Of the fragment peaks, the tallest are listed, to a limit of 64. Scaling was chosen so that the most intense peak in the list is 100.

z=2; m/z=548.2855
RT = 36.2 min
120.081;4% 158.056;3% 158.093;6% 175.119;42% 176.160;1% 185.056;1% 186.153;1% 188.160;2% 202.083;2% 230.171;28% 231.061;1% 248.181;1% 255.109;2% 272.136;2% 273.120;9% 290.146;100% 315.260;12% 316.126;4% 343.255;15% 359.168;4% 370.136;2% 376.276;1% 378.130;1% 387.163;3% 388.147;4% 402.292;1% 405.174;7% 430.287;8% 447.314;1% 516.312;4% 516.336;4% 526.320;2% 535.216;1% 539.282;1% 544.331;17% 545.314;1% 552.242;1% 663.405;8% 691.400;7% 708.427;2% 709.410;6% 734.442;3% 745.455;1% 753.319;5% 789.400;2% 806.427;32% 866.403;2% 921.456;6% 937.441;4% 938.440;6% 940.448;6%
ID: [TMT6plex]-ISNFDDR (confident, 99%)
Modified residues: a TMT 6/10/11-plex tag on the N-terminus
Calculated mass: 1094.5559 Da
Error: +0.5 ppm
Explained intensity: 85%
Protein match: Bent, isoform F (bt, D1YSG0)
Protein's organism: Drosophila melanogaster
Fragment matches: y2 = 290.146, y1 = 175.119, b5 = 806.427, cleaved tag = 230.171, b3 = 544.331, b1 = 343.255, a1 = 315.260, y2-NH3 = 273.120, a4 = 663.405, b2 = 430.287, y3 = 405.174, b4 = 691.400, b6 = 921.456, y1-NH3 = 158.093, y6 = 753.319, y3-NH3 = 388.147, Imm-F = 120.081, a3 = 516.336, y3-H2O = 387.163, b5-NH3 = 789.400, b3-H2O = 526.320, y2-H2O = 272.136, int(SN) = 202.083, parent-H2O++ = 539.282, y4 = 552.242, y4-NH3 = 535.216, a2 = 402.292, int(DD) = 231.061, int(FDD) = 378.130

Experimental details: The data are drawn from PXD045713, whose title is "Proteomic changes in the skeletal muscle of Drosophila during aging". The biological material was derived from Drosophila melanogaster. The sample was digested using trypsin. Peptides were fragmented with HCD and the spectra were recorded on Orbitrap Fusion.